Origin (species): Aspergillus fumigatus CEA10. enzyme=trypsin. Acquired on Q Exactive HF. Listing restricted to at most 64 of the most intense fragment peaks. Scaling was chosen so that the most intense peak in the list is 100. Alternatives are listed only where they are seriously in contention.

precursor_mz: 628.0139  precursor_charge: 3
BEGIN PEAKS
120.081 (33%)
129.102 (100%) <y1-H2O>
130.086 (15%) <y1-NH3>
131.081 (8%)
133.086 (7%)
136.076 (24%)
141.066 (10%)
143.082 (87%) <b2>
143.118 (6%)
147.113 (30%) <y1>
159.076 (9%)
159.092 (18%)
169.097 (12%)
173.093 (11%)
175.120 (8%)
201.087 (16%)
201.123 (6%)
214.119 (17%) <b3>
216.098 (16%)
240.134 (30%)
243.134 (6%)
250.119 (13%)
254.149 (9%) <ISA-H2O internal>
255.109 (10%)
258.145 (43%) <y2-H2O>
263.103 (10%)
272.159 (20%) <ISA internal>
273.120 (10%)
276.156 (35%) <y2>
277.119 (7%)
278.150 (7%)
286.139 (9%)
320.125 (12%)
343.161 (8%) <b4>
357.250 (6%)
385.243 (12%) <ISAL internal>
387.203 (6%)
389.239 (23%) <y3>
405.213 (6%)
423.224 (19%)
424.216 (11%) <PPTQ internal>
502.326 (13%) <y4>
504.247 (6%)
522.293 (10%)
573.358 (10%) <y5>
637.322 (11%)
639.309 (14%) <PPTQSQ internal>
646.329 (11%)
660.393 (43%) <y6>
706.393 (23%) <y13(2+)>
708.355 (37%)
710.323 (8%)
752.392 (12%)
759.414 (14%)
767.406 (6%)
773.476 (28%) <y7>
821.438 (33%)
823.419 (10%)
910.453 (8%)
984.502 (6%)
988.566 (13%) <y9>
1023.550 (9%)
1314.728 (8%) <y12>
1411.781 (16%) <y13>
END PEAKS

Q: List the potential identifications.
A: AAAEKPPTQSQISALIEK
P(correct): 0.99
Not ruled out: nothing close
Likely also present: GTNYLADVFEK (2+, m/z 628.81): b2 159.076, b3 273.120, y3 423.224, y4 522.293, y5 637.322, y6 708.355, y7 821.438, y8 984.502